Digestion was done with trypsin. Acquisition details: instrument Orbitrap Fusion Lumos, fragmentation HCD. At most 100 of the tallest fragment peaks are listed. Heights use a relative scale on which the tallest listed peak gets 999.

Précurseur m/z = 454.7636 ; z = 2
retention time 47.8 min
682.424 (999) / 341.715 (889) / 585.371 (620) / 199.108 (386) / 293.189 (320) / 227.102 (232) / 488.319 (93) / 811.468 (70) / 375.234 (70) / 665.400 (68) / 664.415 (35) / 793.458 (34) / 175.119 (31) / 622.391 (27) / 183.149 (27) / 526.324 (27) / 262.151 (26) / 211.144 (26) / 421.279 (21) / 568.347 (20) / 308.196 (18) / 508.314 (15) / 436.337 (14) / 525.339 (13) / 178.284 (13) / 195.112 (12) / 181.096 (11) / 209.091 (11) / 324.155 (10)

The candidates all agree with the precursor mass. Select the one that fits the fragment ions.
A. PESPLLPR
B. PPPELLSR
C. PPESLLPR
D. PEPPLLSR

D, namely PEPPLLSR. Looking at matched b and y ions, we get 5 for A, 6 for B, 6 for C and 11 for D.

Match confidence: 0.99
Assignments: y(6) (682.424); y(6)^2+ (341.715); y(5) (585.371); a(2) (199.108); y(5)^2+ (293.189); b(2) (227.102); y(4) (488.319); y(7) (811.468); y(3) (375.234); y(6)-NH3 (665.400); y(6)-H2O (664.415); y(7)-H2O (793.458); y(1) (175.119); int PL-CO (183.149); y(2) (262.151); int PL (211.144); int PPLL (421.279); y(5)-NH3 (568.347); int PPL (308.196); int PPLLS (508.314); int PP (195.112); b(2)-H2O (209.091); b(3) (324.155)